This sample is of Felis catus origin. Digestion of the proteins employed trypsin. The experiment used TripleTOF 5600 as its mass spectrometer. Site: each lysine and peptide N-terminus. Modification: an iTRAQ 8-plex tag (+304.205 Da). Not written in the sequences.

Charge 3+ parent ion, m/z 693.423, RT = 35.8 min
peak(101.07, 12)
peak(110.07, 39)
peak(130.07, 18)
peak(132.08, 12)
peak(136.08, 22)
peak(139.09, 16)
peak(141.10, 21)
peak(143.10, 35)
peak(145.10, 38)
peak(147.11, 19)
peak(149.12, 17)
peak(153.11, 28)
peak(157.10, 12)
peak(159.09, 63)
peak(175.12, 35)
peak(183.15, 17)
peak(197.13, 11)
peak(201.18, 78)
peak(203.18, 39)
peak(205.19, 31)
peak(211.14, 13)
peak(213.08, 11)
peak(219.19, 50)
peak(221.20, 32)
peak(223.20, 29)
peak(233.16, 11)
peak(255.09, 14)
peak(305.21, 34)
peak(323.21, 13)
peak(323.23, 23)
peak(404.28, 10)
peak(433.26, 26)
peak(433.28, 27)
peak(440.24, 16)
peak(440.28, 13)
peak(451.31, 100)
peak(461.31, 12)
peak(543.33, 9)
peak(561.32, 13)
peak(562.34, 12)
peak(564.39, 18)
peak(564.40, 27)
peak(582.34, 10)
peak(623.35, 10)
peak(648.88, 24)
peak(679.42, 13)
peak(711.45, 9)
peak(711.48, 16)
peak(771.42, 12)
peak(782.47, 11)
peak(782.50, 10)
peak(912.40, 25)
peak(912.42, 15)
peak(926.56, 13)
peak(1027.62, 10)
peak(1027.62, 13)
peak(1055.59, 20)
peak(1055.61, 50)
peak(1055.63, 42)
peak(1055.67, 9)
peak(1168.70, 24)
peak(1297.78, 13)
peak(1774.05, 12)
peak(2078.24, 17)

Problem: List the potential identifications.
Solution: RLPSPAEIQAFLK [99%]

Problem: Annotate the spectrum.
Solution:
ion	m/z
y1	451.31
y2	564.40
y3	711.48
y4	782.50
b1	461.31
b6	926.56
b7	1055.61
b8	1168.70
b9 2+	648.88
a7	1027.62
p	2078.24
Imm-Q	101.07
whole tag	305.21

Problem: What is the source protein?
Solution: Myosin XVB (TRAF3IP3, A0ABI8AM59), residues 244 to 256.

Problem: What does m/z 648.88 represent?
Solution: The signal at m/z 648.88 corresponds to b9 2+, namely the first 9 residues (RLPSPAEIQ), charge 2+.

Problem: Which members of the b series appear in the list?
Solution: b1, b6, b7, b8 and b9.

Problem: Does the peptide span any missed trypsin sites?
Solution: The peptide has 1, after R1.